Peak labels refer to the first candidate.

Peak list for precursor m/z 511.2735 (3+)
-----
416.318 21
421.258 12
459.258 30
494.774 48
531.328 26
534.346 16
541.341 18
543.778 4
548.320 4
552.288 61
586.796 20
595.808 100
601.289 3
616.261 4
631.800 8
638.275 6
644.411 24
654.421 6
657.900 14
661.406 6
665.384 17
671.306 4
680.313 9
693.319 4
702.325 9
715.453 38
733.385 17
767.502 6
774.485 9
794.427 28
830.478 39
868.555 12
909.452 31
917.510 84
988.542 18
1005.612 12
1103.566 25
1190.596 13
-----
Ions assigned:
ion	m/z
y4	531.328
y5 +L	644.411
y6 +A	715.453
y7 +D	830.478
y8 +S	917.510
y8²⁺	459.258
y9 +A	988.542
y9²⁺	494.774
y10 +N[Deamidated]	1103.566
y10²⁺	552.288
y11 +S	1190.596
y11²⁺	595.808
b7	702.325
y10-NH3²⁺	543.778
y11-H2O²⁺	586.796
Top hit: ELVSN[Deamidated]ASDALDKLR (confidence 0.99)
Mods: deamidation on N5
Formula: C64H110N18O25
Calculated monoisotopic mass: 1530.7890 Da
Mass error: +6.3 ppm
Matched intensity: 67%
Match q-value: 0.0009
Observed mass: 1530.799 Da
Order not fixed by the main ion series: E1-V3, D11-R14

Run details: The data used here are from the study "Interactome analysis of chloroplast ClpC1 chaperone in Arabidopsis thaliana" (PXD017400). Species: Arabidopsis thaliana. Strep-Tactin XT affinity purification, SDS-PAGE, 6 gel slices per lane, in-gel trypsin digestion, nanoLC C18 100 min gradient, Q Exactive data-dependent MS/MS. Experimental condition: material: rosette leaf, StrepTactin affinity eluate. The proteins were cleaved with trypsin. The instrument in this experiment was Q Exactive.